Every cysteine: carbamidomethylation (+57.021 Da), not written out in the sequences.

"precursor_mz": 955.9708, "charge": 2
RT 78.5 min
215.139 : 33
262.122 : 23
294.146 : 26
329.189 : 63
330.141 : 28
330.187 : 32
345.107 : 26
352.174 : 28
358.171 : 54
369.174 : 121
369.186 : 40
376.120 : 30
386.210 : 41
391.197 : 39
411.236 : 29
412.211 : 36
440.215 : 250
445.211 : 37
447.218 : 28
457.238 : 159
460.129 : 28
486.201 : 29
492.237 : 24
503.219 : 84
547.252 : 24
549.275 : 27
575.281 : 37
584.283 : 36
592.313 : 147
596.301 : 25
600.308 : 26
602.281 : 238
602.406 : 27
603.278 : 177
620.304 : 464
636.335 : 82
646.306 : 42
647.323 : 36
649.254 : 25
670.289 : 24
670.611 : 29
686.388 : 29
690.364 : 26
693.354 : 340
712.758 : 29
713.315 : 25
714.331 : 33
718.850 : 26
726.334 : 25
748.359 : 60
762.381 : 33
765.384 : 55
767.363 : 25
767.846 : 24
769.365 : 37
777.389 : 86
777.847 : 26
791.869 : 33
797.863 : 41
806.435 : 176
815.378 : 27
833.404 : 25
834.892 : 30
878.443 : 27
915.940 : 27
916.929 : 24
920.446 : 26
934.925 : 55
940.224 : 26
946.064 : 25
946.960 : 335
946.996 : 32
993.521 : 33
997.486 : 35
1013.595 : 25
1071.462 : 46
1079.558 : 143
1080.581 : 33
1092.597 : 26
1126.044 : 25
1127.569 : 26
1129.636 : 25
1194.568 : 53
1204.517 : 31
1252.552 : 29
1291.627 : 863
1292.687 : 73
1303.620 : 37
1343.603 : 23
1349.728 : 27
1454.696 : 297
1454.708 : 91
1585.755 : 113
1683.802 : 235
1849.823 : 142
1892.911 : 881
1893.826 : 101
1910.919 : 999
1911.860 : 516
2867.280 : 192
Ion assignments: {"y6+": 636.335, "y7+": 693.354, "y8+": 806.435, "y10+": 1079.558, "y11+": 1194.568, "y12+": 1291.627, "y13+": 1454.696, "y15++": 791.869, "y16+": 1683.802, "b4+": 386.210, "b5+": 457.238, "b6+": 620.304, "y13-H2O++": 718.850, "y16-H2O++": 833.404, "b4-NH3+": 369.174, "b5-NH3+": 440.215, "b6-H2O+": 602.281, "b6-NH3+": 603.278, "prec-H2O++": 946.960, "prec+": 1910.919, "internal PDSW": 486.201}
Peptide: QVTGAYPDSWIGGFDAVK (99%)
Elemental formula: C88H127N21O27
Calculated mass: 1909.9210 Da
Explained intensity: 53%
Backbone bonds with an ion: 10 of 17
Residues whose order the peaks leave open: Q1-V2, S9-W10, G13-K18

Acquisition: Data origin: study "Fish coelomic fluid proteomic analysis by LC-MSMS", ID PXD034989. The sample was digested using trypsin. Acquisition was done on timsTOF Pro.